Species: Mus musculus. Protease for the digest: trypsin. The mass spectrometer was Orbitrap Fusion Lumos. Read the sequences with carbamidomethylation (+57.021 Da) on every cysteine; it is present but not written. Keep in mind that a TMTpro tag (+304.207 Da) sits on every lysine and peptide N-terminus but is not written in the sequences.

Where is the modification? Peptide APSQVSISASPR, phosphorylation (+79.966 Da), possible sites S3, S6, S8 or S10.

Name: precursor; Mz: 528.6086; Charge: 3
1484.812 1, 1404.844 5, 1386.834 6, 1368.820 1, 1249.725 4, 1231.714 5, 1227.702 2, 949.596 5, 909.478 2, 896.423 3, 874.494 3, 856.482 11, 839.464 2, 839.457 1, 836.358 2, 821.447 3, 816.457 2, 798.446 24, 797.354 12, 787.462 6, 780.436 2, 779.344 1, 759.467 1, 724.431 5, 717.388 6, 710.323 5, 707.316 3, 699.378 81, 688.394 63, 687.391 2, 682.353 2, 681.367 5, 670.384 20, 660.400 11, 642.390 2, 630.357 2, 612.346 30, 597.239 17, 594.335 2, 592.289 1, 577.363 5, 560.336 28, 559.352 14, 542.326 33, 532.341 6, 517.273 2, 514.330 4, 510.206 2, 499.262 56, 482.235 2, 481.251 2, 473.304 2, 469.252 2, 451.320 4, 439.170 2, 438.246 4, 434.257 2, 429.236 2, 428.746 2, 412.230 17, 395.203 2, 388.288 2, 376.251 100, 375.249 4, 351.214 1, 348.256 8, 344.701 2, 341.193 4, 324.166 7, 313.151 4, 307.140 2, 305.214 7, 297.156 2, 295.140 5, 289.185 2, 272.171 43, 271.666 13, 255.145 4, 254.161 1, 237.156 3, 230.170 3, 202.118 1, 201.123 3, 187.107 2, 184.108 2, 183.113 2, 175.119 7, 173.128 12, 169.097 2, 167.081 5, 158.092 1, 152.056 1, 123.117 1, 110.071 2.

S10 accounts for y3 at 439.170 and y4 at 510.206, which S8 cannot do. What is seen for y5 at 597.239, y6 at 710.323 and b6 at 874.494 fits S10 and does not fit S6. Modification at S10 explains b3 at 560.336, y5 at 597.239 and b4 at 688.394; modification at S3 does not. S10 bears the modification, and the peptide is APSQVSISAS[+79.9663]PR.

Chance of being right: 0.99
Peak assignments: {"y1": 175.119, "y2": 272.171, "y3": 439.170, "y4": 510.206, "y5": 597.239, "y6": 710.323, "y7": 797.354, "y8": 896.423, "b1": 376.251, "b2": 473.304, "b3": 560.336, "b4": 688.394, "b5": 787.462, "b6": 874.494, "y1-NH3": 158.092, "y2-H2O": 254.161, "y2-NH3": 255.145, "y3-H3PO4": 341.193, "y4-H3PO4": 412.230, "y5-H3PO4": 499.262, "y6-H3PO4": 612.346, "y7-H3PO4": 699.378, "y7-H2O": 779.344, "y8-H3PO4": 798.446, "b3-H2O": 542.326, "b4-H2O": 670.384, "b6-H2O": 856.482, "a1": 348.256, "a3": 532.341, "a4": 660.400, "a5": 759.467, "VS-H2O internal": 169.097, "SI-CO internal": 173.128, "SI-H2O internal": 183.113, "VS internal": 187.107, "SI internal": 201.123, "PSQ-H2O internal": 295.140, "PSQ internal": 313.151, "intact tag": 305.214}